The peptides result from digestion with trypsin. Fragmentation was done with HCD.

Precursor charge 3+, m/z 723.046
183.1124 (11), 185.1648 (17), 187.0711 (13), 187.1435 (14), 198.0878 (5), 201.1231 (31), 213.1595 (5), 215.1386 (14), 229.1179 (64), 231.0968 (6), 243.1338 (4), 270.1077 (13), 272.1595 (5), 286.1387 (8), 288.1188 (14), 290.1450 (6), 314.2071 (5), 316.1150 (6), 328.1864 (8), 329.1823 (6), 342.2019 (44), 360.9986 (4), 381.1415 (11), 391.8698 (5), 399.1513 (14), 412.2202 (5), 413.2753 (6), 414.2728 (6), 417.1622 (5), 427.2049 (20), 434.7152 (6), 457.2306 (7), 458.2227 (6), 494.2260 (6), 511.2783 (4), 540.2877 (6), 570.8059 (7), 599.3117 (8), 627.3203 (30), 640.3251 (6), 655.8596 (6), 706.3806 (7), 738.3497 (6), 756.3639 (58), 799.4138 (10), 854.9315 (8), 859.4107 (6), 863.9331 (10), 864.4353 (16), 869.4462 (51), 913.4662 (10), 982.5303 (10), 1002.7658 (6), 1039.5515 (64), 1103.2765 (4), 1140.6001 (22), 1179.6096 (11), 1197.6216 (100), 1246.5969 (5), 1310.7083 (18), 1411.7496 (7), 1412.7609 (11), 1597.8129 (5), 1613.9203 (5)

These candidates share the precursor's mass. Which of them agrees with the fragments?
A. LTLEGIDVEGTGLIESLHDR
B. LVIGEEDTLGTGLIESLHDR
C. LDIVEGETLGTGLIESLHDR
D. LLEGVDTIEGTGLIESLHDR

C, which is LDIVEGETLGTGLIESLHDR. A count of matched b and y ions gives 14 for A, 17 for B, 20 for C and 13 for D.

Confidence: 99%
Peaks accounted for:
* 185.1648 = IV-CO internal
* 187.0711 = EG internal
* 187.1435 = TL-CO internal
* 201.1231 = a2
* 213.1595 = IV internal
* 215.1386 = TL internal
* 229.1179 = b2
* 231.0968 = ET internal
* 243.1338 = IE internal
* 270.1077 = GET-H2O internal
* 272.1595 = TLG internal
* 286.1387 = VEG internal
* 288.1188 = GET internal
* 290.1450 = y2
* 314.2071 = a3
* 316.1150 = EGE internal
* 328.1864 = DIV internal
* 329.1823 = LGTG internal
* 342.2019 = b3
* 417.1622 = EGET internal
* 427.2049 = y3
* 457.2306 = DIVE internal
* 511.2783 = y9-H2O^2
* 540.2877 = y4
* 570.8059 = y10^2
* 599.3117 = y11^2
* 627.3203 = y5
* 655.8596 = y12^2
* 706.3806 = y13^2
* 738.3497 = y6-H2O
* 799.4138 = y15^2
* 854.9315 = y16-H2O^2
* 863.9331 = y16^2
* 864.4353 = y16^2 isotope
* 869.4462 = y7
* 913.4662 = y17^2
* 982.5303 = y8
* 1039.5515 = y9
* 1140.6001 = y10
* 1179.6096 = y11-H2O
* 1197.6216 = y11
* 1310.7083 = y12
* 1597.8129 = y15